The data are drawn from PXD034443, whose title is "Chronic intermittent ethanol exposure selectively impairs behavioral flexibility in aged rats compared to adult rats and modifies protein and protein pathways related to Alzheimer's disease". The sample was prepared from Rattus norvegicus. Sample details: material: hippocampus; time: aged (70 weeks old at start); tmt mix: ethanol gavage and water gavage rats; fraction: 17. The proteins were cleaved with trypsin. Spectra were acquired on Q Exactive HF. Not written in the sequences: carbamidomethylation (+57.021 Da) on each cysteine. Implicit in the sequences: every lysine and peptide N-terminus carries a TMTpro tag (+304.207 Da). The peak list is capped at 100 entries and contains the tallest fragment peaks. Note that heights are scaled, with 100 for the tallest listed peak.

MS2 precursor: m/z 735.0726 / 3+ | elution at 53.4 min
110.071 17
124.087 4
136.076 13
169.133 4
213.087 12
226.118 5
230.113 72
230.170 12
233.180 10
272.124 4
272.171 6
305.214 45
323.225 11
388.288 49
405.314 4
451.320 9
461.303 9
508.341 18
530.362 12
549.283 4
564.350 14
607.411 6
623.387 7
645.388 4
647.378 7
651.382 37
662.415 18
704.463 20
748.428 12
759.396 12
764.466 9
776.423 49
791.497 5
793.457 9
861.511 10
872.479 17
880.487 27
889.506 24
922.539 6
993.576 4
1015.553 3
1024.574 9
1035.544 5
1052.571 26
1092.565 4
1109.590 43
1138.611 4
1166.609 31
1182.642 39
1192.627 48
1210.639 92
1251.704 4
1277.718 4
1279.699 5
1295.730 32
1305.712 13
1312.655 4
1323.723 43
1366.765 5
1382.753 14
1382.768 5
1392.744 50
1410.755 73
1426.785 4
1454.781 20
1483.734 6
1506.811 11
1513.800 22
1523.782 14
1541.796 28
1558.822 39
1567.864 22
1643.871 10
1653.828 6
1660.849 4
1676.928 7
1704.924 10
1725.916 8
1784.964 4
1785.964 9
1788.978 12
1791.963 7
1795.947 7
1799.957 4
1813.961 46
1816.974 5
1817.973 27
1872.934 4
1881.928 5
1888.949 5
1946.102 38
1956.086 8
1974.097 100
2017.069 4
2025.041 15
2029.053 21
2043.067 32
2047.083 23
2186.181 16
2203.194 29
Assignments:
Imm-Y: 136.076
y(2)-NH3+: 213.087
y(2)+: 230.113
whole tag: 305.214
internal KP: 530.362
internal MK: 564.350
y(3)-NH3+: 645.388
b(3)+: 647.378
internal SMK: 651.382
y(3)+: 662.415
a(4)+: 748.428
b(4)-NH3+: 759.396
internal ISMK: 764.466
b(4)+: 776.423
y(4)+: 793.457
a(5)+: 861.511
b(5)-NH3+: 872.479
y(5)+: 880.487
b(5)+: 889.506
y(6)+: 993.576
a(6)+: 1024.574
b(6)-NH3+: 1035.544
b(6)+: 1052.571
b(7)-NH3+: 1092.565
b(7)+: 1109.590
a(8)+: 1182.642
b(8)-H2O+: 1192.627
b(8)+: 1210.639
a(9)+: 1295.730
b(9)-H2O+: 1305.712
b(9)+: 1323.723
a(10)+: 1382.753
b(10)-H2O+: 1392.744
b(10)+: 1410.755
a(11)+: 1513.800
b(11)-H2O+: 1523.782
b(11)+: 1541.796
a(12)+: 1946.102
b(12)-H2O+: 1956.086
b(12)+: 1974.097
p+: 2203.194
Sequence: RGEEIYGTISMKPN
Probability correct: 99%
Modified residues: only the fixed ones | Formula: C84[13C]14H161N21[15N]4O29S | Observed mass: 2202.196 Da | Peptide ends: one end was not made by the enzyme | Order taken from the database: R1-E3, P13-N14